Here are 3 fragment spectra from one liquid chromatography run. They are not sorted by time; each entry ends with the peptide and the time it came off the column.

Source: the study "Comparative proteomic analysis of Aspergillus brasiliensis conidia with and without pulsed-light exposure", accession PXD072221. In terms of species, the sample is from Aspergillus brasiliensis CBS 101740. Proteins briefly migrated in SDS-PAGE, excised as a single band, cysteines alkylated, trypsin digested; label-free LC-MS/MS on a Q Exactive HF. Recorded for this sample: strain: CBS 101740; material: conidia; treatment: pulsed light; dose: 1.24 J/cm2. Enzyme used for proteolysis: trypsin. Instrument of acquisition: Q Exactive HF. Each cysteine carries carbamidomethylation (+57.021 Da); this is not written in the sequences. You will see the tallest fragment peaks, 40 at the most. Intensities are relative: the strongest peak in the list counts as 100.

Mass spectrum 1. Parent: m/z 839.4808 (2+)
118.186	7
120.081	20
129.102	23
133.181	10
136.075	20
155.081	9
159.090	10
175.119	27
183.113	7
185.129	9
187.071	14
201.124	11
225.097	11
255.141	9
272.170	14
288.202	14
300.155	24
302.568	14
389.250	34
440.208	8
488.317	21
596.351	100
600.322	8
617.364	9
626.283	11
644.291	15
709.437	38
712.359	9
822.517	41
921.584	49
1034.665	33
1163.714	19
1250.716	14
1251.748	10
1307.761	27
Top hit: DALAGSEIVLIPAGVPR, confident
Assigned peaks: 175.119 is y1; 185.129 is int. AL; 187.071 is b2; 255.141 is y2-NH3; 272.170 is y2; 300.155 is b3; 596.351 is y6; 617.364 is y12-NH3 2+; 626.283 is b7-H2O; 644.291 is b7; 709.437 is y7; 822.517 is y8; 921.584 is y9; 1034.665 is y10; 1163.714 is y11; 1307.761 is y13
tR = 81.0 min

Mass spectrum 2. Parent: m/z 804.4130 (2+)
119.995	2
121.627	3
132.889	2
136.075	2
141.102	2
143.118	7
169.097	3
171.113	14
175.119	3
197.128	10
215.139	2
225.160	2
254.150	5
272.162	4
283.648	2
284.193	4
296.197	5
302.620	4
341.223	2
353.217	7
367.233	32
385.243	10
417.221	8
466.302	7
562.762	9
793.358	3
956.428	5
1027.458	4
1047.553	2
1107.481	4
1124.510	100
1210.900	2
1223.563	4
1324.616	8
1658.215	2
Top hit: AVITVPAYFNDNQR, confident
Assigned peaks: 136.075 is immonium Y; 141.102 is int. PA-CO; 143.118 is a2; 169.097 is int. PA; 171.113 is b2; 175.119 is y1; 197.128 is int. VP; 215.139 is int. IT; 284.193 is b3; 367.233 is b4-H2O; 385.243 is b4; 417.221 is y3; 466.302 is b5-H2O; 562.762 is y9 2+; 793.358 is y6; 956.428 is y7; 1027.458 is y8; 1107.481 is y9-NH3; 1124.510 is y9; 1223.563 is y10; 1324.616 is y11
tR = 59.5 min

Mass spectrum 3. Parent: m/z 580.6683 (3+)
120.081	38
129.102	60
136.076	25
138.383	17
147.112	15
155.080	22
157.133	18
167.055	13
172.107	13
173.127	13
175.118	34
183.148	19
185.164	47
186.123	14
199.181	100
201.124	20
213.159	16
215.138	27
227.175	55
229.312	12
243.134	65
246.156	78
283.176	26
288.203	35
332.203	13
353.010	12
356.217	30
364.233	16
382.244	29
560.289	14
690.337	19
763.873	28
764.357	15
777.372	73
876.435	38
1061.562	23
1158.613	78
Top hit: ILEIIPGKVSTEVDAR, confident
Assigned peaks: 155.080 is int. PG; 175.118 is y1; 186.123 is int. GK; 199.181 is a2; 215.138 is int. LE-CO; 227.175 is b2; 243.134 is int. LE; 246.156 is y2; 283.176 is int. PGK; 356.217 is b3; 382.244 is int. PGKV; 690.337 is y6; 777.372 is y7; 876.435 is y8; 1061.562 is y10; 1158.613 is y11
tR = 53.1 min